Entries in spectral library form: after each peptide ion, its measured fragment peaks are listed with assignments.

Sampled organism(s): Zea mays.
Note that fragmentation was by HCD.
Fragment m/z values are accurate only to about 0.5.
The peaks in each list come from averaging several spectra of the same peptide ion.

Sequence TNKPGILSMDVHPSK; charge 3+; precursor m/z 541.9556
129.53(621)
136.06(138)
143.10(158)
147.21(197) (y1)
155.12(305)
172.22(169)
175.15(193)
191.16(97)
199.20(101) (b2-17)
216.21(188) (b2)
226.23(288)
234.30(211) (y2)
235.18(209)
240.25(99)
268.20(290)
285.21(99)
292.36(176)
313.27(156) (y3-18)
326.25(96) (b3-18)
327.21(152)
331.28(1000) (y3)
332.23(148)
334.20(160)
351.29(102)
352.30(223)
353.28(130)
381.32(113)
396.34(228)
407.33(98) (y7(2+))
450.42(258)
468.37(265) (y4)
469.35(95) (y4 M+1)
481.37(105) (b5-17)
483.33(156)
498.35(105) (b5)
509.43(107)
520.38(95) (b10-18(2+))
533.60(150)
549.42(101) (y5-18)
567.44(287) (y5)
568.40(116) (y5 M+1)
570.32(320)
571.31(96)
593.40(100) (b6-18)
594.41(146) (b6-17)
611.44(440) (b6)
612.47(133) (b6 M+1)
637.46(112)
640.82(118)
641.44(113)
664.44(141) (y6-18)
682.48(463) (y6)
683.47(237) (y6 M+1)
705.16(137) (y13(2+))
714.46(113)
724.55(142) (b7)
750.49(95)
813.53(321) (y7)
814.54(135) (y7 M+1)
838.58(106)
900.52(661) (y8)
901.53(292) (y8 M+1)
1013.61(195) (y9)
1014.57(101) (y9 M+1)
Conf.: high

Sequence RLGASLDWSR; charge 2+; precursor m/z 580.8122
175.13(341) (y1)
226.16(22)
285.20(14)
415.29(14)
431.29(61) (y3-17)
448.33(1000) (y3)
482.34(24)
485.37(48) (b5)
551.43(44)
570.49(56) (a6)
573.62(47)
628.65(13)
641.50(131)
696.48(260) (b7-17)
697.49(64) (b7-17 M+1)
704.46(32)
763.47(44) (y6)
816.57(34) (y7-18)
857.52(34)
882.59(22) (b8-17)
891.55(179) (y8)
899.57(105) (b8)
900.58(34) (b8 M+1)
947.56(38)
969.60(23) (b9-17)
987.65(48) (y9-17)
1004.61(233) (y9)
1005.61(73) (y9 M+1)
1101.65(91)
Conf.: high